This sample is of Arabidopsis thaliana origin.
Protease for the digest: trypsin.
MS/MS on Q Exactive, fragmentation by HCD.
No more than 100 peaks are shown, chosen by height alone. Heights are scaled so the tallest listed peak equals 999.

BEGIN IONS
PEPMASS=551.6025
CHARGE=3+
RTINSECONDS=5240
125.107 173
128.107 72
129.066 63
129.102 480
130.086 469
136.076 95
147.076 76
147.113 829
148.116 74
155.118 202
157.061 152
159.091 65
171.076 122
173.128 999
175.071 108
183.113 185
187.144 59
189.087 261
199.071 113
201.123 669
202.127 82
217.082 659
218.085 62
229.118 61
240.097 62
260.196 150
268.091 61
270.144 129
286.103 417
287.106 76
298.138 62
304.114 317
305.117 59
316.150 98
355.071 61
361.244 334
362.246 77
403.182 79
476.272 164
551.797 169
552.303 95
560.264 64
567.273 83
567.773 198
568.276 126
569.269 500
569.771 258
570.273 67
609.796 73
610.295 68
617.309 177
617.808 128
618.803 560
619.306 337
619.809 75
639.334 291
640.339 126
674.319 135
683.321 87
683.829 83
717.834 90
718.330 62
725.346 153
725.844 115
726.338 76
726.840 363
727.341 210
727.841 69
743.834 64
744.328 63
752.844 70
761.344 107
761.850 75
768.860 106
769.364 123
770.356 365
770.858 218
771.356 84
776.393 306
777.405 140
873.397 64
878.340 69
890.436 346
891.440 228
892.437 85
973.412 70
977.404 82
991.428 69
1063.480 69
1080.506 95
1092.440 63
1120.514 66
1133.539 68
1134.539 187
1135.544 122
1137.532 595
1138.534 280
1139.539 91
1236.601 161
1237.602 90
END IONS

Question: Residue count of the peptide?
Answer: Peptide length = 14 residues.

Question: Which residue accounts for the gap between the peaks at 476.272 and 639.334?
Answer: The gap comes to 163.062. The residue that fits is tyrosine (Y), residue mass 163.063.

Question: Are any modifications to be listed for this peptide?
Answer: Yes, oxidation to kynurenine on W7.

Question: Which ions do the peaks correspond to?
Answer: 147.113 y1, 260.196 y2, 361.244 y3, 476.272 y4, 639.334 y5, 776.393 y6, 890.436 y7, 1080.506 y8, 1137.532 y9, 569.269 y9++, 1236.601 y10, 618.803 y10++, 683.321 y11++, 726.840 y12++, 770.356 y13++, 201.123 b2, 129.102 y1-H2O, 130.086 y1-NH3, 1063.480 y8-NH3, 1120.514 y9-NH3, 560.264 y9-H2O++, 609.796 y10-H2O++, 674.319 y11-H2O++, 717.834 y12-H2O++, 761.344 y13-H2O++, 183.113 b2-H2O, 270.144 b3-H2O, 173.128 a2, 147.076 SS-CO internal, 157.061 SS-H2O internal, 175.071 SS internal, 189.087 SE-CO internal, 199.071 SE-H2O internal, 217.082 SE internal, 229.118 EV internal, 286.103 SSE-H2O internal, 298.138 SEV-H2O internal, 304.114 SSE internal, 316.150 SEV internal, 403.182 SSEV internal, 136.076 Imm-Y, 159.091 Imm-W, 148.116 y1 isotope, 202.127 b2 isotope, 218.085 SE internal isotope, 287.106 SSE-H2O internal isotope, 305.117 SSE internal isotope, 362.246 y3 isotope, 569.771 y9++ isotope, 570.273 y9++ 2nd isotope, 610.295 y10-H2O++ isotope, 619.306 y10++ isotope, 619.809 y10++ 2nd isotope, 640.339 y5 isotope, 683.829 y11++ isotope, 718.330 y12-H2O++ isotope, 727.341 y12++ isotope, 727.841 y12++ 2nd isotope, 761.850 y13-H2O++ isotope, 770.858 y13++ isotope, 771.356 y13++ 2nd isotope, 891.440 y7 isotope, 892.437 y7 2nd isotope, 1138.534 y9 isotope, 1139.539 y9 2nd isotope, 1237.602 y10 isotope

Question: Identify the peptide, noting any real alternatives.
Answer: {"LSSEVGW[Trp->Kynurenin]NHYDTIK": "90%"}